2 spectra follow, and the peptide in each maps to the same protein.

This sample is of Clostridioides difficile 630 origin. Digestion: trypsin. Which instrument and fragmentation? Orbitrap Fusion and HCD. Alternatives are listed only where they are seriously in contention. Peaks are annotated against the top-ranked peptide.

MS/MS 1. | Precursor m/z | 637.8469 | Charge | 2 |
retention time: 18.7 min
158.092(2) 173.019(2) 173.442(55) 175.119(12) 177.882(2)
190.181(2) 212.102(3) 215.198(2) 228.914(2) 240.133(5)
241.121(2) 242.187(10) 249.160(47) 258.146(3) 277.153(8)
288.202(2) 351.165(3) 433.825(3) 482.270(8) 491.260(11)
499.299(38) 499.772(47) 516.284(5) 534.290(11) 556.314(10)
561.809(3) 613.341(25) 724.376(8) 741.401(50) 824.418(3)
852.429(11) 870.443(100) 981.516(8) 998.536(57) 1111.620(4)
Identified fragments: 175.119 (y1), 288.202 (y2), 499.299 (y4), 613.341 (y5), 741.401 (y6), 870.443 (y7), 998.536 (y8), 499.772 (y8^2), 1111.620 (y9), 556.314 (y9^2), 277.153 (b2), 534.290 (b4), 158.092 (y1-NH3), 482.270 (y4-NH3), 724.376 (y6-NH3), 852.429 (y7-H2O), 981.516 (y8-NH3), 491.260 (y8-NH3^2), 516.284 (b4-H2O), 249.160 (a2), 212.102 (int(NP)), 240.133 (int(KE-H2O)), 242.187 (int(LK)), 258.146 (int(KE))
Possible peptides:
- YLKEQNPNIR, 0.99

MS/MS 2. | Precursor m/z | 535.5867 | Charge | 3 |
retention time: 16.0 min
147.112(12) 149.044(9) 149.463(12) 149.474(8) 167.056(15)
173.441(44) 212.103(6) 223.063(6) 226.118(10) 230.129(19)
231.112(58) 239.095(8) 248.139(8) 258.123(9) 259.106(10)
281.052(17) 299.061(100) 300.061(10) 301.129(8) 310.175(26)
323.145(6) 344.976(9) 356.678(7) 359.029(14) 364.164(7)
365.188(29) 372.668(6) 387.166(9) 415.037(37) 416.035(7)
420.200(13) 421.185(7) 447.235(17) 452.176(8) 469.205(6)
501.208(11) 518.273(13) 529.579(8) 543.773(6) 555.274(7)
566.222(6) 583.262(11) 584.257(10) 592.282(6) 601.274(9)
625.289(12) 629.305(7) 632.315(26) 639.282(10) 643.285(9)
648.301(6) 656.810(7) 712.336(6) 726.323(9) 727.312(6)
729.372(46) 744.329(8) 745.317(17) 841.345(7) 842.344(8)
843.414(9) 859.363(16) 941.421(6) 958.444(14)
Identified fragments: 147.112 (y1), 310.175 (y2), 447.235 (y3), 518.273 (y4), 632.315 (y5), 729.372 (y6), 365.188 (y6^2), 843.414 (y7), 958.444 (y8), 543.773 (y9^2), 648.301 (b11^2), 712.336 (y6-NH3), 356.678 (y6-NH3^2), 941.421 (y8-NH3), 592.282 (y10-NH3^2), 656.810 (y11-NH3^2), 258.123 (b2-H2O), 259.106 (b2-NH3), 387.166 (b3-H2O), 501.208 (b4-H2O), 629.305 (b5-H2O), 744.329 (b6-H2O), 745.317 (b6-NH3), 372.668 (b6-H2O^2), 859.363 (b7-NH3), 639.282 (b11-H2O^2), 248.139 (a2), 529.579 (p-H2O^3), 323.145 (int(NAH)), 420.200 (int(PNAH)), 583.262 (int(PNAHY))
Possible peptides:
- QFENKDNPNAHYK, 0.99

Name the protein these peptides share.
Cysteine synthase (cysK, Q186F0).

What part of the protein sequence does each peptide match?
QFENKDNPNAHYK (144-156), YLKEQNPNIR (188-197).

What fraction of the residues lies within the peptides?
Coverage: 23 of 302 residues, 8%.